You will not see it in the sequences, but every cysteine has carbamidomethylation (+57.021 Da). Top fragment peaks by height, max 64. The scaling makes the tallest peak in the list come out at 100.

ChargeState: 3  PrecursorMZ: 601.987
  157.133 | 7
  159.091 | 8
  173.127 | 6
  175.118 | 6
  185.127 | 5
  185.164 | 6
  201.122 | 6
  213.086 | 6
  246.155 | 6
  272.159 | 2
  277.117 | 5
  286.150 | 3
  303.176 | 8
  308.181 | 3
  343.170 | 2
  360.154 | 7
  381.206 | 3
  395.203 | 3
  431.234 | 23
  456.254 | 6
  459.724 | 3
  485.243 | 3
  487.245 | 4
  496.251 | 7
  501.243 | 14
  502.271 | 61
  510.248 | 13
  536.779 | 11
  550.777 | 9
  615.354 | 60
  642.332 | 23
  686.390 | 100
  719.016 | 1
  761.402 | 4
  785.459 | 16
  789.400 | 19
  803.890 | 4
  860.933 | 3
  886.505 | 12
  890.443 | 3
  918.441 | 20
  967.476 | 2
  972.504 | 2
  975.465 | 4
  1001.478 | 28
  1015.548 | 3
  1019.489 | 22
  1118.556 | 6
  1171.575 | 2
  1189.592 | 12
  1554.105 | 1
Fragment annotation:
175.118 y1 +R
303.176 y2 +Q
431.234 y3 +Q
502.271 y4 +A
615.354 y5 +I
308.181 y5++
686.390 y6 +A
785.459 y7 +V
886.505 y8 +T
1015.548 y9 +E
343.170 b3 +ARD
456.254 b4 +I
642.332 b5 +W
789.400 b6 +F
395.203 b6++
918.441 b7 +E
459.724 b7++
1019.489 b8 +T
510.248 b8++
1118.556 b9 +V
1189.592 b10 +A
286.150 y2-NH3
485.243 y4-NH3
1001.478 b8-H2O
501.243 b8-H2O++
550.777 b9-H2O++
1171.575 b10-H2O
761.402 a6
890.443 a7
157.133 int AI-CO
173.127 int TV-CO
185.127 int AI
201.122 int TV
272.159 int TVA
277.117 int FE
159.091 Imm-W
ID: ARDIWFETVAIAQQR, probability 0.99
Mods: none | Monoisotopic mass: 1802.9428 Da | Share of listed intensity explained: 89% | Backbone bonds with an ion: 12 of 14 | Observed mass: 1802.939 Da | Residues whose order the peaks leave open: A1-D3

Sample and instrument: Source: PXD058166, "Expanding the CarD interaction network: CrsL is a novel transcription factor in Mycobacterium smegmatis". Source organism: Mycolicibacterium smegmatis. The digesting enzyme was trypsin. Acquisition: HCD on Orbitrap Fusion Lumos.